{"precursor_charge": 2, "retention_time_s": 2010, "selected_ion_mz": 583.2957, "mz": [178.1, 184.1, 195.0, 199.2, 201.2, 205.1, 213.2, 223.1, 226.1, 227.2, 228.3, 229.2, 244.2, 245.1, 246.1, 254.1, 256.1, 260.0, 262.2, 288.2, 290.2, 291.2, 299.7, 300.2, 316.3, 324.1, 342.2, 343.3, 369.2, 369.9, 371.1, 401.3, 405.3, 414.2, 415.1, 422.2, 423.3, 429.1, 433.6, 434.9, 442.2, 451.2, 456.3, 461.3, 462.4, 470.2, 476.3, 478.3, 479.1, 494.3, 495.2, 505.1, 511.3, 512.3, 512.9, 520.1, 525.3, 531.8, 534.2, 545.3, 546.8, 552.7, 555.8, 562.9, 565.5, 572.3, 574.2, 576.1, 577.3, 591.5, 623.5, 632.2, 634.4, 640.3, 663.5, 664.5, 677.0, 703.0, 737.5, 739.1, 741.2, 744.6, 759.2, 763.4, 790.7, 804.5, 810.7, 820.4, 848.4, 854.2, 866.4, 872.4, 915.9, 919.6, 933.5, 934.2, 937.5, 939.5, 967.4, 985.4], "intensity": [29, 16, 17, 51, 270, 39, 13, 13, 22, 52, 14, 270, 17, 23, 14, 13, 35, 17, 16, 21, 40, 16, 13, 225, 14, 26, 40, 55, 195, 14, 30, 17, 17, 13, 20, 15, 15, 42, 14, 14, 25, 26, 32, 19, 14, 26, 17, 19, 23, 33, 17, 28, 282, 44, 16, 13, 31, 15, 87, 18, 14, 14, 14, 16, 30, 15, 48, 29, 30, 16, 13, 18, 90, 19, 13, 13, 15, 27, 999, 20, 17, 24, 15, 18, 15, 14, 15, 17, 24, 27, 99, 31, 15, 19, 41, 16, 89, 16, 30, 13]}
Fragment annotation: 343.3 is y3 +PAR, 511.3 is y5 +PA, 737.5 is y7 +PE, 369.2 is y7^2, 866.4 is y8 +E, 937.5 is y9 +A, 229.2 is b2 +DL, 300.2 is b3 +A, 429.1 is b4 +E, 494.3 is y5-17, 848.4 is y8-18, 201.2 is a2, 512.3 is y5 13C
Top candidate: DLAEPEPAPAR
Est. probability: 0.99
Also possible: n/a
Calculated mass: 1164.5775 Da | Precursor mass error: -0.6 ppm | Matched intensity: 57% | Species: Mus musculus

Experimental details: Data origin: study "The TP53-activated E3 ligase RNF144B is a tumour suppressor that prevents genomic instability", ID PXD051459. The specimen is from Mus musculus. Sample details: material: oncogene-expressing (E1A, HRas G12V) mouse embryonic fibroblasts; genotype: Rnf144b knockdown (shRNA); medium: DMEM with 10% FBS. The digest was prepared with trypsin. The spectra come from Orbitrap Eclipse, and fragmentation was by HCD. Low-resolution MS/MS; allow 0.5 m/z on fragment masses.